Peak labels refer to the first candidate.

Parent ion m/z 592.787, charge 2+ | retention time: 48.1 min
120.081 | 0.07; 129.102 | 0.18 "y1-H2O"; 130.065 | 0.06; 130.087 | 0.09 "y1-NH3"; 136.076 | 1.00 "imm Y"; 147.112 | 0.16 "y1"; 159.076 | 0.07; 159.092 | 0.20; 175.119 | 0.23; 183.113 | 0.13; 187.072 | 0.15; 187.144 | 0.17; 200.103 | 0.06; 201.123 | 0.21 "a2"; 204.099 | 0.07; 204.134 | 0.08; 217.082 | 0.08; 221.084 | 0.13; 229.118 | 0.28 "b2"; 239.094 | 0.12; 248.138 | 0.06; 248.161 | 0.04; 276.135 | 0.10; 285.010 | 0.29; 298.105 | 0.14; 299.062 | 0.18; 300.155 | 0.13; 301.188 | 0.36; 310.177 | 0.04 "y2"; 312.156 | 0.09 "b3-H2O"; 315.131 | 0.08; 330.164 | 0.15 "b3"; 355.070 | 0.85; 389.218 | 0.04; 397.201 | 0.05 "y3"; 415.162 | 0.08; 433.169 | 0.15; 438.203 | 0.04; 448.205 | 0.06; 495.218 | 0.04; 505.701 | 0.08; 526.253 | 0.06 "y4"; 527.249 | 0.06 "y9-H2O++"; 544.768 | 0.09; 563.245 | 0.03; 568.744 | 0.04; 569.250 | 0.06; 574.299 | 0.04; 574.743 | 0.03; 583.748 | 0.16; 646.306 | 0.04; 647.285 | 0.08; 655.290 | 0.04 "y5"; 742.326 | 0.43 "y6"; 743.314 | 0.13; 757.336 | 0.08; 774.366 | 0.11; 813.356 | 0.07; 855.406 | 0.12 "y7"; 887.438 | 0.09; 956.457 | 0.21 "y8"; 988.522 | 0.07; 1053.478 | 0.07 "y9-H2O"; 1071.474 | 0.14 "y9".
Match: LDTLSEESYK
Conf.: 0.99
Modified residues: none
Formula: C51H81N11O21
Calculated mass: 1183.5608 Da
Matched intensity: 38%
Observed mass: 1183.559 Da
Specificity: one end was not made by the enzyme

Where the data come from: Sample organism: Homo sapiens. Conditions of this sample: strain: Saos-2; material: cells; genotype: adenoviral overexpression of DNp73beta; extract: co-immunoprecipitate. The protease here was trypsin. MS2 spectra: HCD, acquired on Q Exactive HF.